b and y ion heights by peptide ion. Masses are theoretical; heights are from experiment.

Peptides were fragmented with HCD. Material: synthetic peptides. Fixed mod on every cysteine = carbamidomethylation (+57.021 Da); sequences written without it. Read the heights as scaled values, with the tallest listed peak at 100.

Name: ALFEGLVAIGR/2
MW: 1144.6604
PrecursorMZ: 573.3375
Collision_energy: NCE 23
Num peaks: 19
175.119 3 y1
185.128 39 b2
232.140 33 y2
332.197 30 b3
345.224 21 y3
416.262 60 y4
461.239 21 b4
481.277 88 y9^2+
515.330 66 y5
518.261 9 b5
537.819 6 y10^2+
628.414 19 y6
631.345 20 b6
685.436 100 y7
730.413 15 b7
801.451 11 b8
814.478 54 y8
914.535 5 b9
961.547 55 y9

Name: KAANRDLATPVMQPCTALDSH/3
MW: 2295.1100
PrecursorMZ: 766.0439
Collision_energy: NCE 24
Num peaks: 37
156.077 20 y1
200.139 1 b2
243.109 12 y2
358.136 6 y3
402.171 2 y7^2+
420.738 3 b8^2+
450.698 48 y8^2+
471.262 21 b9^2+
514.727 4 y9^2+
519.788 8 b10^2+
542.257 4 y5
569.322 44 b11^2+
580.247 3 y10^2+
634.843 41 b12^2+
656.347 2 b6
678.308 31 y12^2+
698.872 100 b13^2+
728.832 4 y13^2+
747.398 3 b14^2+
769.432 2 b7
803.335 5 y7
827.414 3 b15^2+
840.469 6 b8
900.388 98 y8
913.456 2 b17^2+
941.516 24 b9
1027.511 7 b19^2+
1028.447 7 y9
1048.996 2 y19^2+
1071.028 6 b20^2+
1084.515 5 y20^2+
1137.637 11 b11
1159.487 10 y10
1258.555 2 y11
1268.678 6 b12
1355.608 3 y12
1396.737 5 b13

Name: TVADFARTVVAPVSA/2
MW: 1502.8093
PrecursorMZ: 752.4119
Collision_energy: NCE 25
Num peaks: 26
177.087 14 y2
201.123 7 b2
272.160 2 b3
276.155 1 y3
373.208 64 y4
387.187 2 b4
431.725 1 b8^2+
444.245 28 y5
481.259 6 b9^2+
530.793 7 b10^2+
543.314 3 y6
566.311 16 b11^2+
614.838 16 b12^2+
664.372 4 b13^2+
707.888 3 b14^2+
761.394 2 b7
862.442 2 b8
899.531 2 y9
961.510 10 b9
970.568 1 y10
1060.579 44 b10
1117.636 1 y11
1131.616 100 b11
1232.663 2 y12
1303.700 7 y13
1327.737 10 b13

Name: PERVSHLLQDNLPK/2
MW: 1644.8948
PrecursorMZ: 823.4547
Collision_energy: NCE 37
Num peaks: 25
147.113 28 y1
227.103 1 b2
244.166 100 y2
357.250 6 y3
383.204 7 b3
410.227 26 b7^2+
466.769 13 b8^2+
471.293 7 y4
482.272 5 b4
530.799 13 b9^2+
569.304 7 b5
586.320 4 y5
588.312 49 b10^2+
645.333 50 b11^2+
701.875 14 b12^2+
706.363 25 b6
714.378 2 y6
819.447 26 b7
827.462 2 y7
932.531 28 b8
1060.590 8 b9
1077.605 4 y9
1175.617 34 b10
1289.660 23 b11
1402.744 11 b12

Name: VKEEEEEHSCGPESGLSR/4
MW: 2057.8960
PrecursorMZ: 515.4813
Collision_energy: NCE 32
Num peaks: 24
175.119 7 y1
188.121 3 y3^2+
216.632 2 y4^2+
228.171 9 b2
260.148 7 y5^2+
262.151 28 y2
357.213 5 b3
373.196 3 y7^2+
375.235 19 y3
432.257 47 y4
482.209 1 y13^3+
505.725 4 b8^2+
519.289 74 y5
549.241 4 b9^2+
629.256 6 b10^2+
648.331 12 y6
657.767 100 b11^2+
706.293 3 b12^2+
744.341 3 b6
745.384 1 y7
770.815 12 b13^2+
842.841 3 b15^2+
873.384 2 b7
1010.443 2 b8